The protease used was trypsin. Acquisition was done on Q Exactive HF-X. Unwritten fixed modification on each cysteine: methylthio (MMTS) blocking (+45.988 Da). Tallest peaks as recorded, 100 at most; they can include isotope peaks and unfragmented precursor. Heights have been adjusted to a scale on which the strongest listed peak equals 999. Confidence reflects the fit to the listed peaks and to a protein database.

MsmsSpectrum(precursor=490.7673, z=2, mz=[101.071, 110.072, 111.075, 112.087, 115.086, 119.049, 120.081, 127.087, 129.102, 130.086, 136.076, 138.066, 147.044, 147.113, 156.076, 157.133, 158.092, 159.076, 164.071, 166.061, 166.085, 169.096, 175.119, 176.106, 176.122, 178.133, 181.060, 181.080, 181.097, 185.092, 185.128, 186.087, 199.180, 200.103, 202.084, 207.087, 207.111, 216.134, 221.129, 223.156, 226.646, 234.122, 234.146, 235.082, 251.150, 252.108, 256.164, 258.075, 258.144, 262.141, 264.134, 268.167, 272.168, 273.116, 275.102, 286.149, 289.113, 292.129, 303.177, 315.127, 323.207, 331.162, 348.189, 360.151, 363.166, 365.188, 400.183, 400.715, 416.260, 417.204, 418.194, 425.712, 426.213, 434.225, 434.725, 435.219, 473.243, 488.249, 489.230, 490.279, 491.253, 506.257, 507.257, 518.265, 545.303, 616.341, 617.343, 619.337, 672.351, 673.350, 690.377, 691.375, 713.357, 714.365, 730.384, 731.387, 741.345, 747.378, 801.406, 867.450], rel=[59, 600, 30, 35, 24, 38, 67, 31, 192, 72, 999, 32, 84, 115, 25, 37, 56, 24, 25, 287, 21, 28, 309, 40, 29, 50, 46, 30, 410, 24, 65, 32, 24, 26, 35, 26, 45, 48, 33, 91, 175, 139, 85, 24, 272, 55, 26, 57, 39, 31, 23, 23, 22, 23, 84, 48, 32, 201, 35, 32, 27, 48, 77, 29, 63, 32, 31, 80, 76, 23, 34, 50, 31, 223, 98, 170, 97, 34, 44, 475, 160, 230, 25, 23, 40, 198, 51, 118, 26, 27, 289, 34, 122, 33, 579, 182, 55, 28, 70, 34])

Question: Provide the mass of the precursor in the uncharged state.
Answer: The calculation (m/z − 1.00728) × 2 returns 979.520 Da.

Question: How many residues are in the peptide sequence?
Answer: The peptide has 8 residues.

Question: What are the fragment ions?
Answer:
mz,ion
101.071,immonium Q
110.072,immonium H
111.075,immonium H M+1
112.087,immonium R-NH3
158.092,y_1-NH3
175.119,y_1
176.122,y_1 M+1
223.156,a_2
251.150,b_2
286.149,y_2-NH3
303.177,y_2
315.127,NAE internal
416.260,y_3
425.712,y_7-NH3++
426.213,y_7-NH3++ M+1
434.225,y_7++
434.725,y_7++ M+1
545.303,y_4
616.341,y_5
617.343,y_5 M+1
713.357,y_6-NH3
714.365,y_6-NH3 M+1
730.384,y_6
731.387,y_6 M+1
867.450,y_7

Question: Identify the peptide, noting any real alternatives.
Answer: IHNAELQR [0.99]